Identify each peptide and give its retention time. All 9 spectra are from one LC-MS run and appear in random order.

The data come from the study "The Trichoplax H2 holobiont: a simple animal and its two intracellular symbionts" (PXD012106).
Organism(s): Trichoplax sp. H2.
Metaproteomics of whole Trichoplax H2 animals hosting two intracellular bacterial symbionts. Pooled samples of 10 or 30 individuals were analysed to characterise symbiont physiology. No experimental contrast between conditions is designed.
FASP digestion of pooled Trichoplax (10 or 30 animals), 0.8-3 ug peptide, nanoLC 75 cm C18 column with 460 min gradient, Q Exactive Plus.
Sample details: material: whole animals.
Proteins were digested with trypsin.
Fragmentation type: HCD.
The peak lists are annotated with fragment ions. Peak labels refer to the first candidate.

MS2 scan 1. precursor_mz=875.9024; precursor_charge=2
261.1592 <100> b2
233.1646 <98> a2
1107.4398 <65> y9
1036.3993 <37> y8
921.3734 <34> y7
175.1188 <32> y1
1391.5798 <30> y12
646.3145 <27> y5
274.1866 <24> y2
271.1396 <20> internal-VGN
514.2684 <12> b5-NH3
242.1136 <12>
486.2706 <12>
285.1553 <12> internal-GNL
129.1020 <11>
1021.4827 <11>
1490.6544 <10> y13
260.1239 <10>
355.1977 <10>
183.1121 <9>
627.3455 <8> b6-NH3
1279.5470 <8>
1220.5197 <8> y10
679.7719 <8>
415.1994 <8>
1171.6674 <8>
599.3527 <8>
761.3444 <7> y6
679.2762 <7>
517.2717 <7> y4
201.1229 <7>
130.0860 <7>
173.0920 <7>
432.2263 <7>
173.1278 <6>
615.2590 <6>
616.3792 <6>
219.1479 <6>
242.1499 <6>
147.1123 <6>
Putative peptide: LFVGNLADC(+57.02)DENEVR, probability 0.90
tR = 193.6 min

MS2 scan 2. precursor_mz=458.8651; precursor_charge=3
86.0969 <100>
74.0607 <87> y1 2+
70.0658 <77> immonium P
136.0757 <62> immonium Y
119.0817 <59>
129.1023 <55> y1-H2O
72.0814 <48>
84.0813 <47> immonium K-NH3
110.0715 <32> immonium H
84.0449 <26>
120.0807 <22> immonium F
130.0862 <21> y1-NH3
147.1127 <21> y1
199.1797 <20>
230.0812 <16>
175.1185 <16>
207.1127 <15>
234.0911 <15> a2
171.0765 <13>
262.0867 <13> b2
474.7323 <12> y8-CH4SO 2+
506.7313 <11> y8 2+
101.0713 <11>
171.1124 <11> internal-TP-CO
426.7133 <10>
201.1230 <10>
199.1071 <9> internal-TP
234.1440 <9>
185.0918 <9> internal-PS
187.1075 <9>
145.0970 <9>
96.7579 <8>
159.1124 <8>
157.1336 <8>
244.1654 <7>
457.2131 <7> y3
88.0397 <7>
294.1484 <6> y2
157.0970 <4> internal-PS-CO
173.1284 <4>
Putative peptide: TC(+57.02)TPSSFHYM(+15.99)K, probability 0.99
tR = 57.8 min

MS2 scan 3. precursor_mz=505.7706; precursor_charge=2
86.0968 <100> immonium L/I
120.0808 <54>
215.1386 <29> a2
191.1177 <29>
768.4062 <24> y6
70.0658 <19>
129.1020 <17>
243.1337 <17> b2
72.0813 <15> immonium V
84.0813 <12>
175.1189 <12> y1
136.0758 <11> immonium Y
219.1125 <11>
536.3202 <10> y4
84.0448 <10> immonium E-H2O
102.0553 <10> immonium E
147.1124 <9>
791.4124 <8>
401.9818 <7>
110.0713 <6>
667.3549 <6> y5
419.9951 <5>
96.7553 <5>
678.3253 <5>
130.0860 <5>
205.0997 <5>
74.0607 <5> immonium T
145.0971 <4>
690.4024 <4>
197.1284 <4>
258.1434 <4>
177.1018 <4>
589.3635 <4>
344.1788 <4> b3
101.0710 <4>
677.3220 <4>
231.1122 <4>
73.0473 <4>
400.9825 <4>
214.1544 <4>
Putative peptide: LETMYVVR, probability 0.99
tR = 131.4 min

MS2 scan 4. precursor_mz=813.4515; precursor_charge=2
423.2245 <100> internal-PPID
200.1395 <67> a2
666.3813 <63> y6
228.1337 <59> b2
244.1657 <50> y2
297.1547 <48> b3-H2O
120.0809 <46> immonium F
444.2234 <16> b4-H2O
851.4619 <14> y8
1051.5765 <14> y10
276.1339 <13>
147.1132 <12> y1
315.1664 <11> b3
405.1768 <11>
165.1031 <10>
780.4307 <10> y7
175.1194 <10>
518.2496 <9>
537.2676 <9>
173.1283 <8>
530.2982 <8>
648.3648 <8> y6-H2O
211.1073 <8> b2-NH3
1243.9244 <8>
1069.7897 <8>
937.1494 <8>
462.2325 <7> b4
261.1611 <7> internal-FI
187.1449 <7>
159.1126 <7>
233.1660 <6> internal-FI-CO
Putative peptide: NLSFITVANPPIDPK, probability 0.99
tR = 265.4 min

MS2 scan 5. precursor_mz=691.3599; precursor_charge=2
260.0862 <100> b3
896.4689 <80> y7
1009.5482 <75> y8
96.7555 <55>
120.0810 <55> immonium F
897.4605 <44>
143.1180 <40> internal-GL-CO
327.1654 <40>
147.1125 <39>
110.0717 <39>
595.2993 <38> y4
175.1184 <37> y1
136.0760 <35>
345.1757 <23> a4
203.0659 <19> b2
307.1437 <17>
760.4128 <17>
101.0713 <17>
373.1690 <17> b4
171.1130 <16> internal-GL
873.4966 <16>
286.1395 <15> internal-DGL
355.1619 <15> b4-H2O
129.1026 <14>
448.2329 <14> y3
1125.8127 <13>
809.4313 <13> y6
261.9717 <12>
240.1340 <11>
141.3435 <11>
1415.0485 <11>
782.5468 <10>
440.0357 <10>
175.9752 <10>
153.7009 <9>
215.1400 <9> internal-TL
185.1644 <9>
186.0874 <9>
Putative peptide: SDGLLSTLFLC(+57.02)R, probability 0.98
tR = 313.0 min

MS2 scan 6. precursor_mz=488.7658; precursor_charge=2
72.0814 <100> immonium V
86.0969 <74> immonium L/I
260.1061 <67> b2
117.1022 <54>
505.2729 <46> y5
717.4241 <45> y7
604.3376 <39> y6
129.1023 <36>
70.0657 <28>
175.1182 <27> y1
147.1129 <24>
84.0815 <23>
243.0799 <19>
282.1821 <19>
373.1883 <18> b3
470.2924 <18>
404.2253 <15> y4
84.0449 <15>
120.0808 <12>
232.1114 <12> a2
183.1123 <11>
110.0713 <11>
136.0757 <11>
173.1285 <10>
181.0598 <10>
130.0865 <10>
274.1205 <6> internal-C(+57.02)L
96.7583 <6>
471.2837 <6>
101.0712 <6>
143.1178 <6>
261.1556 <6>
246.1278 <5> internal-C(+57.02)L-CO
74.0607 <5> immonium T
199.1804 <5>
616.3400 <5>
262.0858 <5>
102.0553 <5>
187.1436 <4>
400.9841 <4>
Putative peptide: VC(+57.02)LVTGATR, probability 0.99
tR = 81.3 min

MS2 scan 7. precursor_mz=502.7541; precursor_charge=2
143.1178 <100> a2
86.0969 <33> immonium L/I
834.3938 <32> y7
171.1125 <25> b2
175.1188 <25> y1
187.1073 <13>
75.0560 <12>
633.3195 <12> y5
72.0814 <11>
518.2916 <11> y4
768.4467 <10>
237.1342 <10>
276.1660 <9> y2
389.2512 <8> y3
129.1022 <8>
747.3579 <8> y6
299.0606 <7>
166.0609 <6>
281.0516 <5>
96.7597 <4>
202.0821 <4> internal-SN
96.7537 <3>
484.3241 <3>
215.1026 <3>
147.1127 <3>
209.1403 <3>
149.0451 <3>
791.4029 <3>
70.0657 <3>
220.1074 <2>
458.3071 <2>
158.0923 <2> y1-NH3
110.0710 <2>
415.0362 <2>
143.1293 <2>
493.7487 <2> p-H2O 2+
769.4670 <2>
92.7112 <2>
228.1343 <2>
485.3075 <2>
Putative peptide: GISNDELTR, probability 0.99
tR = 65.2 min

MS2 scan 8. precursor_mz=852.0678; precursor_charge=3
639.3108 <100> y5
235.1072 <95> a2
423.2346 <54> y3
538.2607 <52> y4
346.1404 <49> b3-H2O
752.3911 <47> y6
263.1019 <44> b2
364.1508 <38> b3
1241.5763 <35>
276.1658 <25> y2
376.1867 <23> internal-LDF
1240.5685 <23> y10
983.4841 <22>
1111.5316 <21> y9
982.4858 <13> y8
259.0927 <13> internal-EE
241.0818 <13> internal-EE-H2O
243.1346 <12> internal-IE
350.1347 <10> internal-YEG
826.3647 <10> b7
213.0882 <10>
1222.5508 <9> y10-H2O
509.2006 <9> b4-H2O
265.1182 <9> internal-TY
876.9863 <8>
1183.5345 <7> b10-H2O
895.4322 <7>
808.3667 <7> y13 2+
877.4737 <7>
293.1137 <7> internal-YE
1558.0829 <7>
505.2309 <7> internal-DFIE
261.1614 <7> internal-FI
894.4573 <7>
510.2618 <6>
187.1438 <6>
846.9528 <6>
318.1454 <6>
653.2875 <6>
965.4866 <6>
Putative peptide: DFTYEGILDFIEEETLTDFTR, probability 0.99
tR = 440.5 min

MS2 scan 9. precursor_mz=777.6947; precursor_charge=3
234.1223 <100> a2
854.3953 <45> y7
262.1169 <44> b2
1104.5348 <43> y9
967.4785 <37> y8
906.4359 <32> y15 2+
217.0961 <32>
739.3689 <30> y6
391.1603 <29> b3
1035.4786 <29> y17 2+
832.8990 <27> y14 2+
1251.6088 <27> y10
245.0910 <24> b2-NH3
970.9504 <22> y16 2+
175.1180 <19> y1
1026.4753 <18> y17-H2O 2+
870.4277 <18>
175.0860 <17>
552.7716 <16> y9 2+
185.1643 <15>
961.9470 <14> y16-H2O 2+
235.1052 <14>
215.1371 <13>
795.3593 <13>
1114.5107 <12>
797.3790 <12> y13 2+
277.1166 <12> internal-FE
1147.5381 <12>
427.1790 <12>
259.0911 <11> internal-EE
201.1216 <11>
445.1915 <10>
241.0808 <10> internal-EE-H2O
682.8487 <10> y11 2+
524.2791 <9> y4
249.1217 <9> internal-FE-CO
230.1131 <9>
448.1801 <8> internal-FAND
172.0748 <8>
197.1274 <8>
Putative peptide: NFEEFANDLFHIDSQSVYR, probability 0.99
tR = 413.2 min